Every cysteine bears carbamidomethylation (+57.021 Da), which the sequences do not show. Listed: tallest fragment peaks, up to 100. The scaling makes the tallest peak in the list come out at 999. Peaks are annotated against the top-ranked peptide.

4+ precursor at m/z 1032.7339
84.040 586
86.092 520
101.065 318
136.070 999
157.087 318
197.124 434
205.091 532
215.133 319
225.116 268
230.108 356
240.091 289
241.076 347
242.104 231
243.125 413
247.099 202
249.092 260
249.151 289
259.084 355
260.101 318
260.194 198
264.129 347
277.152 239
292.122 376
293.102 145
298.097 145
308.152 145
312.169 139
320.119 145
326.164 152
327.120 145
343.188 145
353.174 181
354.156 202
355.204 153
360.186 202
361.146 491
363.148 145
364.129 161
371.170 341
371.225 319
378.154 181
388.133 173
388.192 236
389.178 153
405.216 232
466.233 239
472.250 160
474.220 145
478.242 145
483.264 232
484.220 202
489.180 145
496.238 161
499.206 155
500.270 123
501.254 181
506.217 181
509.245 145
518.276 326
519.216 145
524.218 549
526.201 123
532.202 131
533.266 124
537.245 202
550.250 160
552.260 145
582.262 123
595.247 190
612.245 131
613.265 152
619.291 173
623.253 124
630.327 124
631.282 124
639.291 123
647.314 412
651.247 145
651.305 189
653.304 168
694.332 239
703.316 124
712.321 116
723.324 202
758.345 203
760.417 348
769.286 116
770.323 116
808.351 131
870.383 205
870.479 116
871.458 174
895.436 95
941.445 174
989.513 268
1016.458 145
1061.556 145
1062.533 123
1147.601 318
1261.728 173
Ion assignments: {"260.194": "y2 +LK", "518.276": "y4 +EE", "647.314": "y5 +E", "760.417": "y6 +I", "989.513": "y8 +TQ", "1147.601": "y10 +SA", "524.218": "b4", "371.225": "y3-18", "500.270": "y4-18", "501.254": "y4-17", "871.458": "y7-17", "506.217": "b4-18", "619.291": "b5-18"}
Proposed sequence: TMQYLYANGDQHVFM(+15.99)DTSSYEQLELSATQIEEELK (about even, 55%); alternatively TM(+15.99)QYLYANGDQHVFMDTSSYEQLELSATQIEEELK (less likely, 5%)
Same sequence; the site is what is uncertain.
Observed mass: 4126.906 Da

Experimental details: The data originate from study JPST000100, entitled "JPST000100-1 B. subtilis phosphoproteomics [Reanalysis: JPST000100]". The sample material stems from Bacillus subtilis. Bacterial protein digestion, phosphopeptide enrichment, LC-MS/MS on a TripleTOF 5600. The sample: extract: phosphopeptide enrichment. The proteins were cleaved with trypsin. Instrument: TripleTOF 5600.